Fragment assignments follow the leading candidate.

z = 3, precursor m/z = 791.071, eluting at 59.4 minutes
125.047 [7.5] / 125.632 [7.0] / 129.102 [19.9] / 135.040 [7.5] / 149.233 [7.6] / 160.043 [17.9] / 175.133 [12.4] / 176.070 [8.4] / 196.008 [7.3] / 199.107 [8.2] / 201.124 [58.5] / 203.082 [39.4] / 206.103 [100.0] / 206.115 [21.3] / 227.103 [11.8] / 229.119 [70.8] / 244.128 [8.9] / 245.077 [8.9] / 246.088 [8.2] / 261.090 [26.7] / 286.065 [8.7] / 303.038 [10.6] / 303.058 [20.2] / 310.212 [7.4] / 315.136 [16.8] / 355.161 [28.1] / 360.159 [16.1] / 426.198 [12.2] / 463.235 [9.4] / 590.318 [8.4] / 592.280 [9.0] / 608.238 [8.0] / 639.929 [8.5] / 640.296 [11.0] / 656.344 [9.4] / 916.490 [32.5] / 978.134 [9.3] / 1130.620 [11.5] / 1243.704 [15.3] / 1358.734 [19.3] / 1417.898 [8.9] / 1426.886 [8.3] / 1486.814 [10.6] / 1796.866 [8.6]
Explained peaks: 463.235 = y4, 592.280 = y5 +E, 916.490 = y8 +PKV, 1130.620 = y10 +TL, 1243.704 = y11 +L, 1358.734 = y12 +D, 229.119 = b2 +DL, 360.159 = b3 +M, 129.102 = y1-H2O, 244.128 = y2-NH3, 201.124 = a2, 355.161 = internal PEQ, 426.198 = internal PEQA, 640.296 = internal PEQAVD, 656.344 = internal PKVEAM
Peptide: DLMEPEQAVDLTLPKVEAMNK 90%
PTMs: none | Formula: C102H171N25O35S2 | Theoretical neutral mass: 2370.1811 Da | Explained intensity: 43% | Cleavages seen: 8 of 20 | Organism: Homo sapiens | Observed mass: 2370.191 Da | Peptide ends: one end was not made by the enzyme | Residues whose order the peaks leave open: D1-L2, E4-V9, T12-L13, P14-V16, A18-K21

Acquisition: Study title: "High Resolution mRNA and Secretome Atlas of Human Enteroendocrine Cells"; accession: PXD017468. The sample is from Homo sapiens. Sample details: material: organoid conditioned medium; treatment: forskolin; dose: 10 µM; time: 24 h secretion after 5 days differentiation; extract: 10 kDa filtrate, endogenous peptides. Protease for the digest: trypsin. MS2 spectra: HCD, acquired on Q Exactive HF.